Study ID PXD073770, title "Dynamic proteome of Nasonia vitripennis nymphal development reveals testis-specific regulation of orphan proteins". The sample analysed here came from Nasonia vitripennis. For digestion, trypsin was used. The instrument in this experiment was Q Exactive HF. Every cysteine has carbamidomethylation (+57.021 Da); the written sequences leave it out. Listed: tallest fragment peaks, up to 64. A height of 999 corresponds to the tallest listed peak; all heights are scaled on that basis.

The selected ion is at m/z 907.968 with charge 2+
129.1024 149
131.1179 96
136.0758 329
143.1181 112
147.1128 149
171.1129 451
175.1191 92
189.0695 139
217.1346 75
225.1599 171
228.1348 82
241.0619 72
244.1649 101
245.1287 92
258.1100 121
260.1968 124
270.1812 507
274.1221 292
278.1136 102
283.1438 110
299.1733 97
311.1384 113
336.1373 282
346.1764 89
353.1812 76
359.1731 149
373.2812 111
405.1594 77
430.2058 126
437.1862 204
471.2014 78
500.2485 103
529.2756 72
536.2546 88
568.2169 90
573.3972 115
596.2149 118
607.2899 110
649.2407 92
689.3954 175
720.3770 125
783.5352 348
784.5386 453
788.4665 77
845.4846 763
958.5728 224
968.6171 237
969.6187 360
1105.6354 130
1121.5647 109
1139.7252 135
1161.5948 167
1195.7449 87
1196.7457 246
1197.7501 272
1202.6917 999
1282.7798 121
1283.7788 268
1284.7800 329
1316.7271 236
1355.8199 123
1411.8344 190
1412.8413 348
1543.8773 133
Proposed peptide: MGFYNPFIGVTQSVVR
Conf.: confident, 99%
Mods: none | Formula: C84H127N21O22S | Monoisotopic mass: 1813.9185 Da | Bonds covered: 10 of 15 | Measured neutral mass: 1813.921 Da | Residues whose order the peaks leave open: M1-G2, T11-V15
Interpreted peaks: 175.1191 y1, 689.3954 y6, 788.4665 y7, 845.4846 y8, 958.5728 y9, 1105.6354 y10, 1202.6917 y11, 1316.7271 y12, 189.0695 b2, 336.1373 b3, 596.2149 b5-NH3, 270.1812 int IGV, 359.1731 int NPF, 136.0758 imm Y